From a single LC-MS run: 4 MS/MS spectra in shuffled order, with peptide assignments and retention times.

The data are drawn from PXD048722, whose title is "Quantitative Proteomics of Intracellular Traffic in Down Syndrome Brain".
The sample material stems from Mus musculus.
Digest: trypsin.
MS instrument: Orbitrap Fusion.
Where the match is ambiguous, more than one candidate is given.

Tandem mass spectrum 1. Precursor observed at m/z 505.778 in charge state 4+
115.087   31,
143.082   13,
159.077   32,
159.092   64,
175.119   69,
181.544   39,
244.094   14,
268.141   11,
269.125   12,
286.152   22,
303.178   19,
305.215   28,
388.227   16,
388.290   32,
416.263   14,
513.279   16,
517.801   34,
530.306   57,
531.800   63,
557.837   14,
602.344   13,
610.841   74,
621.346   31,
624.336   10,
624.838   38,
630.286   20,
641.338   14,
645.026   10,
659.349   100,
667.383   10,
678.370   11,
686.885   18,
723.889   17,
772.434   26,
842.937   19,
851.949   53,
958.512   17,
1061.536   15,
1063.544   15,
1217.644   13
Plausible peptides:
1. SAAERDK(tmtpro)WIENLQR, high
Fragment matches:
115.087   31 "internal AA-CO",
143.082   13 "internal AA",
159.077   32 "b2+",
159.092   64 "W immonium",
175.119   69 "y1+",
181.544   39 "?",
244.094   14 "internal EN",
268.141   11 "?",
269.125   12 "?",
286.152   22 "y2-NH3+",
303.178   19 "y2+",
305.215   28 "cleaved tag",
388.227   16 "?",
388.290   32 "?",
416.263   14 "y3+",
513.279   16 "y4-NH3+",
517.801   34 "?",
530.306   57 "y4+",
531.800   63 "b7++",
557.837   14 "?",
602.344   13 "?",
610.841   74 "?",
621.346   31 "y12+++",
624.336   10 "?",
624.838   38 "b8++",
630.286   20 "b6+",
641.338   14 "y5-H2O+",
645.026   10 "y13+++",
659.349   100 "y5+",
667.383   10 "?",
678.370   11 "?",
686.885   18 "?",
723.889   17 "?",
772.434   26 "y6+",
842.937   19 "?",
851.949   53 "?",
958.512   17 "y7+",
1061.536   15 "?",
1063.544   15 "?",
1217.644   13 "?"
RT: 82.4 min

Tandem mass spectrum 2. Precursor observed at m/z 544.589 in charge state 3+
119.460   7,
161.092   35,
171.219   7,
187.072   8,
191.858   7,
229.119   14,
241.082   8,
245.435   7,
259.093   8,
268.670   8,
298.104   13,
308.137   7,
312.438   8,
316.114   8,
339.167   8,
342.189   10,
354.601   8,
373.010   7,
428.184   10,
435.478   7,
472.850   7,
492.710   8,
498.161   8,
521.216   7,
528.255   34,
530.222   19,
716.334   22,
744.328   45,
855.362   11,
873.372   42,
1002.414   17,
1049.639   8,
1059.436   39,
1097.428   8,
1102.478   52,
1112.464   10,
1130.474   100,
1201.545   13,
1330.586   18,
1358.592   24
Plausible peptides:
1. ANRADSEEEGAVELAA, high
Fragment matches:
119.460   7 "?",
161.092   35 "y2+",
171.219   7 "?",
187.072   8 "internal AD",
191.858   7 "?",
229.119   14 "internal VE",
241.082   8 "internal EE-H2O",
245.435   7 "?",
259.093   8 "internal EE",
268.670   8 "?",
298.104   13 "internal EEG-H2O",
308.137   7 "?",
312.438   8 "?",
316.114   8 "internal EEG",
339.167   8 "?",
342.189   10 "b3+",
354.601   8 "?",
373.010   7 "?",
428.184   10 "b8-H2O++",
435.478   7 "?",
472.850   7 "?",
492.710   8 "b9-H2O++",
498.161   8 "?",
521.216   7 "b10-H2O++",
528.255   34 "b5+",
530.222   19 "b10++",
716.334   22 "a7+",
744.328   45 "b7+",
855.362   11 "b8-H2O+",
873.372   42 "b8+",
1002.414   17 "b9+",
1049.639   8 "?",
1059.436   39 "b10+",
1097.428   8 "?",
1102.478   52 "a11+",
1112.464   10 "b11-H2O+",
1130.474   100 "b11+",
1201.545   13 "?",
1330.586   18 "a13+",
1358.592   24 "b13+"
RT: 62.9 min

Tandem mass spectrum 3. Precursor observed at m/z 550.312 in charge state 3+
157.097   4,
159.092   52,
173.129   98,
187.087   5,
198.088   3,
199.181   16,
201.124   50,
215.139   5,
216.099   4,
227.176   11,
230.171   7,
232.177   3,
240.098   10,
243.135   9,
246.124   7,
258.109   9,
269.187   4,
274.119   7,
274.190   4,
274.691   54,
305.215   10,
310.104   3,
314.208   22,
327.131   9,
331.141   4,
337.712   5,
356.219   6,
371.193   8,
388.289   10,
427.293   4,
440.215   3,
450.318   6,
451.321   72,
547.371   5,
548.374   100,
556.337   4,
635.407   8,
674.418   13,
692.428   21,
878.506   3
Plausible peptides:
1. TVIIEQSWGSPK(tmtpro), high
Fragment matches:
157.097   4 "?",
159.092   52 "W immonium",
173.129   98 "a2+",
187.087   5 "?",
198.088   3 "internal QS-H2O",
199.181   16 "internal II-CO",
201.124   50 "b2+",
215.139   5 "internal IE-CO",
216.099   4 "internal QS",
227.176   11 "internal II",
230.171   7 "?",
232.177   3 "?",
240.098   10 "internal EQ-H2O",
243.135   9 "internal IE",
246.124   7 "internal SW-CO",
258.109   9 "internal EQ",
269.187   4 "?",
274.119   7 "internal SW",
274.190   4 "?",
274.691   54 "y2++",
305.215   10 "cleaved tag",
310.104   3 "?",
314.208   22 "b3+",
327.131   9 "?",
331.141   4 "internal SWG",
337.712   5 "y4-H2O++",
356.219   6 "internal IIE",
371.193   8 "internal IEQ",
388.289   10 "?",
427.293   4 "b4+",
440.215   3 "?",
450.318   6 "?",
451.321   72 "y1+",
547.371   5 "?",
548.374   100 "y2+",
556.337   4 "b5+",
635.407   8 "y3+",
674.418   13 "y4-H2O+",
692.428   21 "y4+",
878.506   3 "y5+"
RT: 116.3 min

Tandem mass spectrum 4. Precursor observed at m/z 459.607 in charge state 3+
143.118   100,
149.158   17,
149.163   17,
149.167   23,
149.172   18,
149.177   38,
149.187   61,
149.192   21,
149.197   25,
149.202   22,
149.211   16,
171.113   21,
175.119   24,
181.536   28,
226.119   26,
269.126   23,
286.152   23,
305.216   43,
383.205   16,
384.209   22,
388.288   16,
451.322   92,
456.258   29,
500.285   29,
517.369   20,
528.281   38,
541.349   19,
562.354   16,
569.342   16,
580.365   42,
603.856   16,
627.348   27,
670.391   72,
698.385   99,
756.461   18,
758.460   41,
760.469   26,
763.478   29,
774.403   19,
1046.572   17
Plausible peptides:
1. AVERLEVEK(tmtpro), high
Fragment matches:
143.118   100 "a2+",
149.158   17 "?",
149.163   17 "?",
149.167   23 "?",
149.172   18 "?",
149.177   38 "?",
149.187   61 "?",
149.192   21 "?",
149.197   25 "?",
149.202   22 "?",
149.211   16 "?",
171.113   21 "b2+",
175.119   24 "?",
181.536   28 "?",
226.119   26 "?",
269.126   23 "?",
286.152   23 "?",
305.216   43 "cleaved tag",
383.205   16 "?",
384.209   22 "?",
388.288   16 "?",
451.322   92 "y1+",
456.258   29 "b4+",
500.285   29 "?",
517.369   20 "?",
528.281   38 "internal ERLE",
541.349   19 "a5+",
562.354   16 "y2-H2O+",
569.342   16 "b5+",
580.365   42 "y2+",
603.856   16 "y7++",
627.348   27 "?",
670.391   72 "a6+",
698.385   99 "b6+",
756.461   18 "?",
758.460   41 "?",
760.469   26 "?",
763.478   29 "?",
774.403   19 "?",
1046.572   17 "?"
RT: 60.5 min